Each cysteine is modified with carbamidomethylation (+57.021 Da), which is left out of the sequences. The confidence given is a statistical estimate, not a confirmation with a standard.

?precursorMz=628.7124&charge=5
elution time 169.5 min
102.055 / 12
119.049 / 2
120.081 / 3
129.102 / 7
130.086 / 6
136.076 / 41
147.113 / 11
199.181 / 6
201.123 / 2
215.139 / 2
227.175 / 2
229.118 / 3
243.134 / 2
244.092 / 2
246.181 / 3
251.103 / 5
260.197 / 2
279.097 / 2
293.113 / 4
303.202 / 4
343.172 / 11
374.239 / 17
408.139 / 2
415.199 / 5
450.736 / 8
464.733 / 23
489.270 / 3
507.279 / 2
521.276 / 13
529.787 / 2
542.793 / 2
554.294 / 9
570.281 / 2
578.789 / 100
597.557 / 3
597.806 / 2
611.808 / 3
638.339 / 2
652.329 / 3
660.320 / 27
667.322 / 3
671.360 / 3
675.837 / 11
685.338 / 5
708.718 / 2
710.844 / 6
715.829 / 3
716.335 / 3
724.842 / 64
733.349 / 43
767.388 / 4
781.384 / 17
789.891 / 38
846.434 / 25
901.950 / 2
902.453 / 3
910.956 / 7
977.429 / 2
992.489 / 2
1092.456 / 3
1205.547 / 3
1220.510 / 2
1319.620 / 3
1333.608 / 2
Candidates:
- GRRAEDGSVIDYELIDQDARDLYDAGVK (99%)
Mods: none | Monoisotopic mass: 3138.5218 Da | Explained intensity: 90% | Bond coverage: 18 of 27 | Protein's organism: Homo sapiens | Observed mass: 3138.526 Da | Order not fixed by the main ion series: G1-D6, G7-S8, A19-L22
Peak annotations: 102.06 = Imm-E | 129.10 = y1-H2O | 130.09 = y1-NH3 | 136.08 = Imm-Y | 147.11 = y1 | 199.18 = internal-LI-CO | 215.14 = internal-EL-CO | 227.18 = internal-LI | 229.12 = b6+++ | 243.13 = internal-EL | 244.09 = internal-DQ | 246.18 = y2 | 251.10 = internal-DY-CO | 279.10 = internal-DY | 293.11 = internal-YE | 303.20 = y3 | 343.17 = b6++ | 374.24 = y4 | 408.14 = internal-DYE | 415.20 = b8++ | 464.73 = b9++ | 489.27 = y5 | 521.28 = b10++ | 554.29 = y10++ | 570.28 = b11-NH3++ | 578.79 = b11++ | 611.81 = y11++ | 652.33 = y6 | 660.32 = b12++ | 667.32 = b6-H2O | 675.84 = y12++ | 685.34 = b6 | 716.34 = b13-NH3++ | 724.84 = b13++ | 733.35 = y13++ | 781.38 = b14++ | 789.89 = y14++ | 846.43 = y15++ | 901.95 = y16-H2O++ | 902.45 = y16-H2O++ 13C | 910.96 = y16++ | 992.49 = y17++

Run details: Material from Homo sapiens was analysed. Experimental condition: method: Q Exactive, LC-MS/MS. Proteolytic enzyme: trypsin. The peptide ions were fragmented by HCD.